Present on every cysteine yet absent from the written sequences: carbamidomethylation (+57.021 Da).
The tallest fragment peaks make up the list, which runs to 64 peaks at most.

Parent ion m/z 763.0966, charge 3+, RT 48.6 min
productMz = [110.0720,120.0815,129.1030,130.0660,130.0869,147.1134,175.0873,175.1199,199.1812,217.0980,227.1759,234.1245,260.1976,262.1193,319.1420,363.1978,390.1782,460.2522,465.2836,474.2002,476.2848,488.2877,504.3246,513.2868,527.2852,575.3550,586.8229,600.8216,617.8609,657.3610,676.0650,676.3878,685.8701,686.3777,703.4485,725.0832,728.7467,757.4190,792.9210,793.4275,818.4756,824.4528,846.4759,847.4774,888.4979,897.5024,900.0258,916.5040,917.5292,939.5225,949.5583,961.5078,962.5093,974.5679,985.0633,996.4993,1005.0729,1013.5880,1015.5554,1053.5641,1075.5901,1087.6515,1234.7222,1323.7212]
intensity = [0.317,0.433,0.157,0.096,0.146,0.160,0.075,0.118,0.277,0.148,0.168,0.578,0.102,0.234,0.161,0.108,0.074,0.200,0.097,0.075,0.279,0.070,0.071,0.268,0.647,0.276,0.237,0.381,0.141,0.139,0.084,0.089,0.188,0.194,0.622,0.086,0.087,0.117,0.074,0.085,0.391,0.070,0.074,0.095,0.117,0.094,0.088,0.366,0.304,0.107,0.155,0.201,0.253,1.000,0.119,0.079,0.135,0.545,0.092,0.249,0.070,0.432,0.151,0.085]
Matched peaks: 110.0720 -> Imm-H | 120.0815 -> Imm-F | 175.1199 -> y1 | 234.1245 -> a2 | 262.1193 -> b2 | 319.1420 -> b3 | 363.1978 -> y3 | 390.1782 -> b4 | 476.2848 -> y4 | 527.2852 -> b10 2+ | 575.3550 -> y5 | 600.8216 -> b11 2+ | 617.8609 -> y11 2+ | 657.3610 -> b12 2+ | 685.8701 -> b13 2+ | 686.3777 -> b13 2+ 13C | 703.4485 -> y6 | 725.0832 -> y20 3+ | 757.4190 -> precursor-NH3 3+ | 792.9210 -> b15 2+ | 793.4275 -> b15 2+ 13C | 818.4756 -> y7 | 897.5024 -> b17-H2O 2+ | 900.0258 -> y16 2+ | 916.5040 -> b9 | 949.5583 -> y17 2+ | 974.5679 -> y9 | 1005.0729 -> y19-NH3 2+ | 1013.5880 -> y19 2+ | 1053.5641 -> b10 | 1087.6515 -> y10 | 1234.7222 -> y11
Top candidate: NFGAVLRSAHFLGVDKVITSR, 99%
Mods: none | Theoretical neutral mass: 2286.2597 Da | Mass error: +3.6 ppm | Matched intensity: 67% | From protein: rRNA methyltransferase 1, mitochondrial (MRM1, Q6IN84) | Residues: 158-178 | Taxon: Homo sapiens | Observed mass: 2286.268 Da | Order taken from the database: L6-A9, T19-S20

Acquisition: Sample: Homo sapiens. Enzyme: trypsin. Peptide fragmentation: HCD.